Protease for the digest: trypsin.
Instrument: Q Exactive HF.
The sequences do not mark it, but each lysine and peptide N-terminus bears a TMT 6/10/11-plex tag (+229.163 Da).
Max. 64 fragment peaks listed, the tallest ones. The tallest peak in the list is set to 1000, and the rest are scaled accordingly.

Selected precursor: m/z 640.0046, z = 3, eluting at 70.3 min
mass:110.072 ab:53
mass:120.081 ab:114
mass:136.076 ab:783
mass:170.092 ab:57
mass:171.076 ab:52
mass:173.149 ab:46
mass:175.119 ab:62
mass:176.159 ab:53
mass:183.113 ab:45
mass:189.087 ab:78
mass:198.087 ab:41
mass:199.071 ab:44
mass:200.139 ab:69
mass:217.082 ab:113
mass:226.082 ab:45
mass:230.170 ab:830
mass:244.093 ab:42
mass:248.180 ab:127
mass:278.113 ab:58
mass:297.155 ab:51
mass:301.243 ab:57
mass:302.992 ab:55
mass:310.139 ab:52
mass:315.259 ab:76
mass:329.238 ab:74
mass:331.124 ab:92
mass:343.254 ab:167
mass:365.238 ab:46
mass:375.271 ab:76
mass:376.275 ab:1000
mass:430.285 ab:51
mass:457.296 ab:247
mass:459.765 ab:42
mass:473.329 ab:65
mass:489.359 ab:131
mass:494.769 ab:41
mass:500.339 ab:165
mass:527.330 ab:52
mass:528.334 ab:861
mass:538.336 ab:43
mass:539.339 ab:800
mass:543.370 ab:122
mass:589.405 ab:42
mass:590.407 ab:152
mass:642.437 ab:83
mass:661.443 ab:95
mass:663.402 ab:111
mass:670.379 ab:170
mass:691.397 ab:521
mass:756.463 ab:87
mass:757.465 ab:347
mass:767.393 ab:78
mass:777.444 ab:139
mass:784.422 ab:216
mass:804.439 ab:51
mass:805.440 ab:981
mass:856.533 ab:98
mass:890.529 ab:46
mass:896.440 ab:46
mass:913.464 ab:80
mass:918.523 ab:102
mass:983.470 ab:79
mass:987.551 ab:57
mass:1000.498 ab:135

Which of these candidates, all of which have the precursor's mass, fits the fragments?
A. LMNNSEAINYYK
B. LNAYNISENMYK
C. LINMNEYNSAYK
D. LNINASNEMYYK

Select B (LNAYNISENMYK). The matched b and y ions number 3 for A, 12 for B, 3 for C and 4 for D.

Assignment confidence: confident, 99%
Peak assignments: 136.076 is Y immonium; 189.087 is internal SE-CO; 199.071 is internal SE-H2O; 217.082 is internal SE; 226.082 is internal EN-H2O; 230.170 is tag ion; 244.093 is internal EN; 278.113 is internal YN; 315.259 is a1; 331.124 is internal SEN; 343.254 is b1; 376.275 is y1; 457.296 is b2; 500.339 is a3; 528.334 is b3; 539.339 is y2; 663.402 is a4; 670.379 is y3; 691.397 is b4; 767.393 is y4-NH3; 777.444 is a5; 784.422 is y4; 805.440 is b5; 890.529 is a6; 896.440 is y5-NH3; 913.464 is y5; 918.523 is b6; 983.470 is y6-NH3; 987.551 is b7-H2O; 1000.498 is y6
Likely also present: VTLVDVTSNTATIK, charge 3, m/z 640.71; its peaks: 430.285 is b2; 489.359 is y2; 543.370 is b3; 590.407 is y3; 642.437 is b4; 661.443 is y4; 757.465 is b5; 856.533 is b6